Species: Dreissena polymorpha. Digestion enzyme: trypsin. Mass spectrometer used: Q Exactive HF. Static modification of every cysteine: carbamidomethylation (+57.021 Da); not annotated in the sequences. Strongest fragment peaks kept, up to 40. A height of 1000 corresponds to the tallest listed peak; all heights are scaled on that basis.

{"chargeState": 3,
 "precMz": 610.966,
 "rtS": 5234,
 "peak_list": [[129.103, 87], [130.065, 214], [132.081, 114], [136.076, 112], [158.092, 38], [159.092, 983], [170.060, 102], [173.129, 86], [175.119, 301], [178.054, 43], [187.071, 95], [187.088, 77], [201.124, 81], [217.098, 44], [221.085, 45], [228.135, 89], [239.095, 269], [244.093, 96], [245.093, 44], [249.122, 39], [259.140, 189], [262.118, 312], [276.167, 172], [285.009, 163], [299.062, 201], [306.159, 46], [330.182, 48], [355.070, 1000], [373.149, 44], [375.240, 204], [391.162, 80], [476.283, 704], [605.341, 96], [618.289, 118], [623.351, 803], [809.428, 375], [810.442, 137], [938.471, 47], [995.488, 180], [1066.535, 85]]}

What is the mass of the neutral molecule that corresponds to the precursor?
1829.876 Da, obtained as 3 × (m/z − 1.00728).

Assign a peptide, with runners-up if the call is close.
- FNINEFAGEWFTVTR (confidence 0.99)

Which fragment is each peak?
y1-NH3 158.092, imm. W 159.092, internal TV-CO 173.129, y1 175.119, internal GE 187.071, internal TV 201.124, internal NI 228.135, internal NE 244.093, b2-NH3 245.093, internal FT 249.122, y2-NH3 259.140, b2 262.118, y2 276.167, internal GEW 373.149, internal NEF 391.162, y4 476.283, y5-H2O 605.341, b5 618.289, y5 623.351, y6 809.428, y7 938.471, y8 995.488, y9 1066.535

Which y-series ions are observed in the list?
y1, y2, y4, y5, y6, y7, y8 and y9.

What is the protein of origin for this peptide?
Uncharacterized protein (DPMN_145644, A0A9D4J1D9), residues 70 to 84.

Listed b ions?
b2 and b5.